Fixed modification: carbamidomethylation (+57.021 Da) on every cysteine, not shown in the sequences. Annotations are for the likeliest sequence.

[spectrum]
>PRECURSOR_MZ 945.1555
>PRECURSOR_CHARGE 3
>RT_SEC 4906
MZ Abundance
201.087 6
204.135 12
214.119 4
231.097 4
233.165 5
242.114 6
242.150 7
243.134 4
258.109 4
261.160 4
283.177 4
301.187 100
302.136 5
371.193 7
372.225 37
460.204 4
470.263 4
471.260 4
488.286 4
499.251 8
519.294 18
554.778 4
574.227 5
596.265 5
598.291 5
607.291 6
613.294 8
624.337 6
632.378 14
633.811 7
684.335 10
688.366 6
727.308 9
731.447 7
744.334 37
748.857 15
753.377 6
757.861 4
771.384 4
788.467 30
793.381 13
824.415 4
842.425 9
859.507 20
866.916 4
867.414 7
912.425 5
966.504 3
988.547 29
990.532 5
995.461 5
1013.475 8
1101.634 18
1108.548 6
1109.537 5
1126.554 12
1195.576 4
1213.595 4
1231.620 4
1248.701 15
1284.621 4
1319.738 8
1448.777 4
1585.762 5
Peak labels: {"internal AE": 201.09, "y2": 204.14, "internal TE": 231.10, "internal FI-CO": 233.17, "b3": 242.15, "internal IE": 243.13, "internal AEG": 258.11, "internal FI": 261.16, "y3-H2O": 283.18, "y3": 301.19, "internal ATE": 302.14, "b4": 371.19, "y4": 372.23, "internal PATIS": 470.26, "a6": 471.26, "b6": 499.25, "y5": 519.29, "b7-NH3": 596.27, "b7": 613.29, "y6": 632.38, "b8-NH3": 727.31, "y7": 731.45, "b8": 744.33, "y8": 788.47, "y9": 859.51, "b10": 912.43, "y10": 988.55, "b11-H2O": 995.46, "b11": 1013.48, "y11": 1101.63, "b12-H2O": 1108.55, "b12-NH3": 1109.54, "b12": 1126.55, "b13-H2O": 1195.58, "b13": 1213.60, "y12": 1248.70, "b14": 1284.62, "y13": 1319.74, "y14": 1448.78, "b17": 1585.76}
First choice: AVAEGANMPATISATEAFIEAGVLFAPGK
Certainty: 99%
Modifications: none; Mass error: +2.8 ppm; Explained intensity: 77%; Bond coverage: 23 of 28; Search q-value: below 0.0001; Taxon: Photorhabdus laumondii; Observed mass: 2832.445 Da

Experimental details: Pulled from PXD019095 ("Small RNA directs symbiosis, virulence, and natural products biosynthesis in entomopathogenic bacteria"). The sample material stems from Photorhabdus laumondii. Cell pellets lysed in deoxycholate buffer, reduced with TCEP, alkylated with chloroacetamide, trypsin digested, desalted on C18 spin columns; nanoLC C18 30 min gradient on Q Exactive Plus, label-free quantification. The digest was prepared with trypsin.